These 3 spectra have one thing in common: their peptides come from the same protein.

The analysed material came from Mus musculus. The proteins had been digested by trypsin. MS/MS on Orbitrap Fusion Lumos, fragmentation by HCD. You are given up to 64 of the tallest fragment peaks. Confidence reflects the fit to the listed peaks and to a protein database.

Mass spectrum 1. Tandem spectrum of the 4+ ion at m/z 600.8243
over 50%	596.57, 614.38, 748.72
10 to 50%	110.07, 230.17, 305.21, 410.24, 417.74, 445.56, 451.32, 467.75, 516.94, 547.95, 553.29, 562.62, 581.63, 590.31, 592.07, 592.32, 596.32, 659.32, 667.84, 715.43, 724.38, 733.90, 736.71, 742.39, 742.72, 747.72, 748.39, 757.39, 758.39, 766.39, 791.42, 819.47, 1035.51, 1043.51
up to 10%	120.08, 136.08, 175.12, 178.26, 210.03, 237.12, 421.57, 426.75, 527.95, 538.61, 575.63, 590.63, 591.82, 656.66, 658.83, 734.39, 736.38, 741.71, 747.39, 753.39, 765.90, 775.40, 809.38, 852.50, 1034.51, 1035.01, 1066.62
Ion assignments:
ion	m/z
prec-NH3^4	596.57
y2	614.38
prec-H2O^4	596.32
y1	451.32
y3	715.43
b9^3	445.56
b9^2	667.84
Imm-H	110.07
b5^2	410.24
b6^2	467.75
b5	819.47
b9-NH3^2	659.32
b12^3	562.62
b11-NH3^2	766.39
b11^3	516.94
b10^2	724.38
y10^2	791.42
y4-H2O^2	417.74
y9^2	733.90
tag ion	305.21
y4^2	426.75
b11-H2O^2	765.90
b9-H2O^2	658.83
y4	852.50
y10^3	527.95
Imm-Y	136.08
y6	1066.62
Plausible peptides:
#1 (tmtpro)-SVGRDDREDITHTYK(tmtpro)	almost certain

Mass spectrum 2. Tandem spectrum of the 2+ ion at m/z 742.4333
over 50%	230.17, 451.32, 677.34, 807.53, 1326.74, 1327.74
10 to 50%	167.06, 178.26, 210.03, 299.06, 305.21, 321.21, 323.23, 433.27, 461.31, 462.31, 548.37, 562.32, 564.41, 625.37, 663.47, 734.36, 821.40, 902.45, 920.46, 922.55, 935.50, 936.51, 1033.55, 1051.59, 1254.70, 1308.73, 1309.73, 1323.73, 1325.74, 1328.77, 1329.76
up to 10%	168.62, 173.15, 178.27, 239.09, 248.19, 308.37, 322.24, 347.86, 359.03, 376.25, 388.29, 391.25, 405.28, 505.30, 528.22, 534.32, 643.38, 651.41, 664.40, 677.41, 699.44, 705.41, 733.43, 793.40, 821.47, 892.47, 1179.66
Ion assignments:
ion	m/z
y1	451.32
b3	677.34
y5	807.53
b7	1033.55
y2	564.41
b1	433.27
tag ion	305.21
b6	920.46
b5	821.40
y7	1051.59
y6	922.55
b2	562.32
y3	663.47
b6-H2O	902.45
b4	734.36
a5	793.40
a6	892.47
prec-H2O^2	733.43
a1	405.28
a2	534.32
Plausible peptides:
#1 (tmtpro)-QEDGSVLK(tmtpro)	almost certain

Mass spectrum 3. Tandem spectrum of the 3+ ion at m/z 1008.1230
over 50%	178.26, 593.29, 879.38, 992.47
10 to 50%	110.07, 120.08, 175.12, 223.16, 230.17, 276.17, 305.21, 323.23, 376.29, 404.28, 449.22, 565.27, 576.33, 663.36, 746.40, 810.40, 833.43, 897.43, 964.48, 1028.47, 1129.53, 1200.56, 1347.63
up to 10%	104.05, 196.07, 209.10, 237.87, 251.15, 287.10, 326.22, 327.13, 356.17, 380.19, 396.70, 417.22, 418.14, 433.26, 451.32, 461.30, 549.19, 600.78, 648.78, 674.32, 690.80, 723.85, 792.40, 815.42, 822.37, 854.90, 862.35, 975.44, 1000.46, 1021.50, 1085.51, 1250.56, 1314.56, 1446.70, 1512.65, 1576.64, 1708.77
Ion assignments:
ion	m/z
y8	879.38
y9	992.47
y5	593.29
b3	576.33
y10	1129.53
Imm-H	110.07
y12	1347.63
y11	1200.56
y2	276.17
b1	404.28
b6	897.43
y1	175.12
b7-CH4SO	964.48
b7	1028.47
Imm-F	120.08
internal-HI-CO	223.16
b6-CH4SO	833.43
b5	810.40
y10^2	565.27
b5-CH4SO	746.40
tag ion	305.21
a1	376.29
b4	663.36
internal-AH	209.10
internal-GND	287.10
internal-FAH	356.17
Imm-M	104.05
y13	1446.70
internal-HI	251.15
y15^2	854.90
b8-CH4SO	1021.50
y8-NH3	862.35
b10-CH4SO	1250.56
b5-H2O	792.40
b10	1314.56
y13^2	723.85
y9-NH3	975.44
y12^2	674.32
b2	461.30
y11^2	600.78
internal-MGND	418.14
Plausible peptides:
#1 (tmtpro)-VGDSM(ox)SMGNDFDVFAHIGNDTSETR	almost certain

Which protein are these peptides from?
Protein-glutamine gamma-glutamyltransferase 2 (Tgm2, P21981).

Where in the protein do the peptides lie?
QEDGSVLK (407-414), SVGRDDREDITHTYK (430-444), VGDSMSMGNDFDVFAHIGNDTSETR (479-503).

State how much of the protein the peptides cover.
Coverage: 48 of 686 residues, 7%.